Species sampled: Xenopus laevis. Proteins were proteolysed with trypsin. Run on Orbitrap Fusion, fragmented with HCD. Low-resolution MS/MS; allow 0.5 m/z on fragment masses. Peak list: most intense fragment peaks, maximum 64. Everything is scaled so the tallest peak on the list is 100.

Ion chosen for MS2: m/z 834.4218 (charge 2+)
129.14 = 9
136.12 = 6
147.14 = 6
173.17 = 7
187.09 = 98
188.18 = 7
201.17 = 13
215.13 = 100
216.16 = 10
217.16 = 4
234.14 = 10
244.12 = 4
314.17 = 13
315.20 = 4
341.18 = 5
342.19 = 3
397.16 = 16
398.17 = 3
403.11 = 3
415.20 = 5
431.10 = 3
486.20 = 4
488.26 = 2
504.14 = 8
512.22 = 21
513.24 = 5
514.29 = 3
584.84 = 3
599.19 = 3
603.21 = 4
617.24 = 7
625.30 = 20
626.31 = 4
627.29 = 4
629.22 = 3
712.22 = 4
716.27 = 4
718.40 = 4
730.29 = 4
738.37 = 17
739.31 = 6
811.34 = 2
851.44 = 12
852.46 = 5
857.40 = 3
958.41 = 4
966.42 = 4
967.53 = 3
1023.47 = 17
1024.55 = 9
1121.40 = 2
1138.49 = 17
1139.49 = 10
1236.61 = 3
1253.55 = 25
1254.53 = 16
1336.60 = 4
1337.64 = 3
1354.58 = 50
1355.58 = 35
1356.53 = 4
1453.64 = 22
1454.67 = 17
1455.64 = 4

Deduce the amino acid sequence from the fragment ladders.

The neutral mass of the precursor (m/z 834.4218, 2+) is 1666.829 Da.

y-ion ladder, read starting at the C-terminus, from H2O plus a proton (19.018):
y1 147.14: +128.12 = K/Q
y2 234.14: +87.00 = S
y ion 625.30: +391.16 = a gap that this step does not resolve
y ion 738.37: +113.07 = L/I
y ion 851.44: +113.07 = L/I
y ion 966.42: +114.98 = D
y ion 1023.47: +57.05 = G
y ion 1138.49: +115.02 = D
y ion 1253.55: +115.06 = D
y ion 1354.58: +101.03 = T
y ion 1453.64: +99.06 = V
Mass difference, last y ion to MH+: 214.20 = a gap consistent with D + V, or L/I + T

Reading from the N-terminal end, the b series starts at a proton (1.007):
b2 215.13: +214.12 = a gap consistent with D + V, or L/I + T
b3 314.17: +99.04 = V
b4 415.20: +101.03 = T

These singly charged ions give only part of the sequence: <gap 214.12>VTDDGDLL<gap 391.16>S(K/Q). Leu and Ile weigh the same, so both are written L.

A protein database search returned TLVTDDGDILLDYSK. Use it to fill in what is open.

The gap of 214.12 is TL, calculated 214.132.
The gap of 391.16 is LDY, calculated 391.174.
Its calculated mass is 1666.830 Da, and the precursor gives 1666.829.

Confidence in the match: 99%
Peaks accounted for: b2 (215.13), a2 (187.09), y12 (1354.58), y12+i (1355.58), y11 (1253.55), y13 (1453.64), y4 or b5-H2O (512.22), y5 (625.30), y10 (1138.49), y9 (1023.47), y13+i (1454.67), y6 (738.37), y11+i (1254.53), y3 or b4-H2O (397.16), b3 (314.17), y7 (851.44), y10+i (1139.49), y2 (234.14), y9+i (1024.55), y1-H2O (129.14), a6 (617.24), Y immonium (136.12), y6+i (739.31), y1 (147.14), y7+i (852.46), b4 (415.20), y8 (966.42), y12-H2O (1336.60), y5+i (626.31), y11-NH3 (1236.61), y10-NH3 (1121.40)